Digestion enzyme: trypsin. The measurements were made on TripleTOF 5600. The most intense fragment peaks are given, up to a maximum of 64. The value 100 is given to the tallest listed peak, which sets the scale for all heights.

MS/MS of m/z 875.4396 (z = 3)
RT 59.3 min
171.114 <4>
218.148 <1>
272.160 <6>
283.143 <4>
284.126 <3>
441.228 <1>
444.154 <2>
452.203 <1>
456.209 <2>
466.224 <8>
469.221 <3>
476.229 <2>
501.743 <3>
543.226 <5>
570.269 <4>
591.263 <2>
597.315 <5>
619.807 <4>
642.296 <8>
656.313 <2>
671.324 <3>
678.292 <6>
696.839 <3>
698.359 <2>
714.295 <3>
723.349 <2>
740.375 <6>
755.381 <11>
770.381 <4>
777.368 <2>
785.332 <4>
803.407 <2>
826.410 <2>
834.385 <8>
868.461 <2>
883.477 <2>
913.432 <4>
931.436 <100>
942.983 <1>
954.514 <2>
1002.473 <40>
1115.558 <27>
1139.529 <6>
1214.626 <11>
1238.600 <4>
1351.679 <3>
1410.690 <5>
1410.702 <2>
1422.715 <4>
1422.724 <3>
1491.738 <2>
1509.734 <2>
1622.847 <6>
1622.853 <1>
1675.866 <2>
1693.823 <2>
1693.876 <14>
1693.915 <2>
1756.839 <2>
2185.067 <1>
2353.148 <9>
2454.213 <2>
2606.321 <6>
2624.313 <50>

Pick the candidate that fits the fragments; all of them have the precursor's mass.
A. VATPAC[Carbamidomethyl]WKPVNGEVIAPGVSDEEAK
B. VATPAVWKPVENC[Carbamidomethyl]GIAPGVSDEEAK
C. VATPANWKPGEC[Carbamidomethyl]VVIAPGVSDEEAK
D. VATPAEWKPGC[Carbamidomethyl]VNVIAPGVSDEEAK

VATPANWKPGEC[Carbamidomethyl]VVIAPGVSDEEAK, listed as C.

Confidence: 0.99
Matched peaks: [(171.114, "b2"), (218.148, "y2"), (272.160, "b3"), (283.143, "internal PAN"), (284.126, "internal PGE"), (444.154, "internal PGEC[Carbamidomethyl]"), (456.209, "internal PGVSD"), (466.224, "y9^2"), (469.221, "internal PANW"), (476.229, "y4"), (501.743, "y10^2"), (543.226, "internal PGEC[Carbamidomethyl]V"), (591.263, "y5"), (597.315, "internal PANWK"), (642.296, "internal PGEC[Carbamidomethyl]VV"), (656.313, "b12^2"), (678.292, "y6"), (696.839, "b13-18^2"), (723.349, "b7-17"), (740.375, "b7"), (755.381, "b14^2"), (777.368, "y7"), (803.407, "b15-17^2"), (834.385, "y8"), (868.461, "b8"), (913.432, "y9-18"), (931.436, "y9"), (942.983, "y18^2"), (1002.473, "y10"), (1115.558, "y11"), (1214.626, "y12"), (1410.690, "b13"), (1491.738, "b14-18"), (1509.734, "b14"), (1622.847, "b15"), (1675.866, "b16-18"), (1693.876, "b16"), (1756.839, "y17"), (2185.067, "y20"), (2353.148, "y22"), (2454.213, "y23"), (2624.313, "precursor")]